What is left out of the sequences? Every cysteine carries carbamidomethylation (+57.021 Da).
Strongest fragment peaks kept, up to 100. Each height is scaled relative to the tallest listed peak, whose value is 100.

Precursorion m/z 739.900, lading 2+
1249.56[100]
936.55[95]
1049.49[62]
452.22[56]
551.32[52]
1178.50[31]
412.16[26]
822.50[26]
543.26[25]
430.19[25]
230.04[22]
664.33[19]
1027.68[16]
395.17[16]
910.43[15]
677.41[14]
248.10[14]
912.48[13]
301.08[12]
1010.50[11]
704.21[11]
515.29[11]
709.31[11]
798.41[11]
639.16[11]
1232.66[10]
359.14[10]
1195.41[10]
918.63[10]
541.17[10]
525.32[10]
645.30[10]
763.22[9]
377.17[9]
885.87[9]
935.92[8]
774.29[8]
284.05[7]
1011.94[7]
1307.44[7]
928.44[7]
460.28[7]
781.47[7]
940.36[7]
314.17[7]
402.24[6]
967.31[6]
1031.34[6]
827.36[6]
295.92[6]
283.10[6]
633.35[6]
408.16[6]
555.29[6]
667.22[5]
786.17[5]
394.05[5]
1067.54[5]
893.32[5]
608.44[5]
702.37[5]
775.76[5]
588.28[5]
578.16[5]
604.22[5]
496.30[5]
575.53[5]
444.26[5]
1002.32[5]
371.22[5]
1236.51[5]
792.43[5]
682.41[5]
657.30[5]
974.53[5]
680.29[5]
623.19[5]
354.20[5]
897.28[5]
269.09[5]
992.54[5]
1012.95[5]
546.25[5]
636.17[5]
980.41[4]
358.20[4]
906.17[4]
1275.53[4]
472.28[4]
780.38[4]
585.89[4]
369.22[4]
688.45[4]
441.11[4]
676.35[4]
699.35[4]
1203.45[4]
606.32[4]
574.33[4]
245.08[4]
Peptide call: TQAEINSAIVGFTK [99%]
Modified residues: none | Monoisotopic mass: 1477.7777 Da | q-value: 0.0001 | Measured neutral mass: 1477.785 Da | Order not fixed by the main ion series: T1-Q2, S7-A8, T13-K14
Identified fragments: 230.04 = b2, 248.10 = y2, 283.10 = b3-18, 284.05 = b3-17, 301.08 = b3, 359.14 = y7-18(2+), 377.17 = y3-18, 395.17 = y3, 402.24 = a4, 412.16 = b4-18, 430.19 = b4, 452.22 = y4, 515.29 = a5, 525.32 = y10(2+) or b5-18, 543.26 = b5, 551.32 = y5, 639.16 = b6-18, 657.30 = b6, 664.33 = y6, 798.41 = b8-17, 822.50 = y8, 910.43 = b9-18, 928.44 = b9, 936.55 = y9, 1010.50 = b10-17, 1049.49 = y10, 1067.54 = b11-17, 1178.50 = y11, 1232.66 = y12-17, 1249.56 = y12

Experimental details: Organism of origin: Leishmania donovani. Conditions of this sample: strain: HU3; material: promastigote cells; time: mid-logarithmic growth phase; medium: RPMI with 10% fetal bovine serum and hemin. Proteins were subjected to digestion with trypsin. The mass spectrometer was LTQ Orbitrap Velos. Fragments were measured at unit resolution, so match them within 0.5 m/z.